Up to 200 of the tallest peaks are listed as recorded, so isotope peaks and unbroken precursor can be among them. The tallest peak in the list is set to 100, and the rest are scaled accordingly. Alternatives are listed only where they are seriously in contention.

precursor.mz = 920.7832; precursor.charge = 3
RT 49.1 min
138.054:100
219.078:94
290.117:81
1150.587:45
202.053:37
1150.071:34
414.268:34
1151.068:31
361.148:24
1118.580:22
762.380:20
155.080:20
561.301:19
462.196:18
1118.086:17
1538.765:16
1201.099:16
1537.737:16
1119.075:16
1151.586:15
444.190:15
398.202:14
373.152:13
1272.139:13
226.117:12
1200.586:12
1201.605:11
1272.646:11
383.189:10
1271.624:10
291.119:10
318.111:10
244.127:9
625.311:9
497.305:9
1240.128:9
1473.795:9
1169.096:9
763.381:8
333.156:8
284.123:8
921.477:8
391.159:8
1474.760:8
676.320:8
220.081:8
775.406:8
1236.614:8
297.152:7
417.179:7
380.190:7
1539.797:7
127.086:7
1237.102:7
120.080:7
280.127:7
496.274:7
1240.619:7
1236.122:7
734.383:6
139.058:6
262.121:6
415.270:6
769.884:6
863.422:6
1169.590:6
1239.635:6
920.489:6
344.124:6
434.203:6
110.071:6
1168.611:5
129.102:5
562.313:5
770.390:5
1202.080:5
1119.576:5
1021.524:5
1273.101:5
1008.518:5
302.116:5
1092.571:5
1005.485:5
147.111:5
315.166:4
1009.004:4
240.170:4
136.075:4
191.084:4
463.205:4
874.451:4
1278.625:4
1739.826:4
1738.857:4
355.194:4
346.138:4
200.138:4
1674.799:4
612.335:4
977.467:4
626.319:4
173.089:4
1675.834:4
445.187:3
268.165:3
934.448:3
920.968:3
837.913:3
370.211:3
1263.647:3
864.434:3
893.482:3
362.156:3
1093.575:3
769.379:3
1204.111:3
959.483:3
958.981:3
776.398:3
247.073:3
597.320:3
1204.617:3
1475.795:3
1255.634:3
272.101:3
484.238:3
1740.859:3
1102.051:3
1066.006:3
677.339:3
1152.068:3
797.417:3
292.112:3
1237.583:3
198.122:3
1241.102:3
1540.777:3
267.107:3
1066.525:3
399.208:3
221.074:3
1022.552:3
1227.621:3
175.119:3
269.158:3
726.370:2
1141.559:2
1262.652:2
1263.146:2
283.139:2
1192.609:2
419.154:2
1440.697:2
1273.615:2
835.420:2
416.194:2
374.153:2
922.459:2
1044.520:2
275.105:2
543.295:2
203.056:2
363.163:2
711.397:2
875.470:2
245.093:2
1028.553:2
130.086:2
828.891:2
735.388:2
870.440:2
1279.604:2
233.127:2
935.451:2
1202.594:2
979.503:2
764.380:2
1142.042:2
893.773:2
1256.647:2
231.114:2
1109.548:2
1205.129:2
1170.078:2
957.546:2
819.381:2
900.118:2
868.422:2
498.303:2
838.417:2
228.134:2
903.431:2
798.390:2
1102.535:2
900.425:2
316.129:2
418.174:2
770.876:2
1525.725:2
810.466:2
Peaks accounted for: 147.111 y1 | 414.268 y4 | 561.301 y5 | 676.320 y6 | 775.406 y7 | 874.451 y8 | 1021.524 y9 | 1092.571 y10 | 1255.634 y11 | 1440.697 y13 | 1537.737 y14 | 769.379 y14 2+ | 1674.799 y15 | 837.913 y15 2+ | 958.981 y17 2+ | 1008.518 y18 2+ | 1066.006 y19 2+ | 1150.071 y21 2+ | 1200.586 y22 2+ | 1236.122 y23 2+ | 1271.624 y24 2+ | 219.078 b2 | 290.117 b3 | 361.148 b4 | 462.196 b5 | 1739.826 b17 | 129.102 y1-H2O | 130.086 y1-NH3 | 497.305 y5-CH4SO | 711.397 y7-CH4SO | 810.466 y8-CH4SO | 828.891 y15-H2O 2+ | 1141.559 y21-NH3 2+ | 1204.111 y23-CH4SO 2+ | 155.080 b2-CH4SO | 226.117 b3-CH4SO | 272.101 b3-H2O | 297.152 b4-CH4SO | 398.202 b5-CH4SO | 444.190 b5-H2O | 191.084 a2 | 262.121 a3 | 333.156 a4 | 434.203 a5 | 173.089 int AT | 244.127 int AAT | 245.093 int M[Oxidation]P | 267.107 int EH | 268.165 int PGI | 283.139 int PNA | 284.123 int PAD | 302.116 int M[Oxidation]PG | 380.190 int IEH | 383.189 int PADV | 391.159 int M[Oxidation]AAT | 496.274 int PADVI | 625.311 int PADVIE | 110.071 imm H | 120.080 imm F | 136.075 imm Y | 220.081 b2 13C | 291.119 b3 13C | 399.208 b5-CH4SO 13C | 415.270 y4 13C | 626.319 int PADVIE 13C | 838.417 y15 2+ 13C | 959.483 y17 2+ 13C | 1093.575 y10 13C | 1204.617 y23-CH4SO 2+ 13C | 1205.129 y23-CH4SO 2+ 13C2 | 1236.614 y23 2+ 13C | 1256.647 y11 13C
Top hit: AM[Oxidation]AATPADVIEHPNAYAFVVDM[Oxidation]PGIK [almost certain]
Modifications: oxidation on M2 and oxidation on M22; Molecular formula: C123H190N30O38S2; Bonds covered: 19 of 25; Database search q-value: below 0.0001; Source protein: 17.6 kDa class II heat shock protein (HSP17.6, P29830); Position in protein: 41-66

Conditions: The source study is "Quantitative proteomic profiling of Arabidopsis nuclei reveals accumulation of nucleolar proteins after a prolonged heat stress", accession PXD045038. Sample from Arabidopsis thaliana. Conditions of this sample: strain: Col-0; material: seedling nuclei; time: 15-day-old seedlings; medium: MS medium with 1% sucrose; extract: nuclear protein extract. Protein cleavage by trypsin. The instrument used was Q Exactive Plus.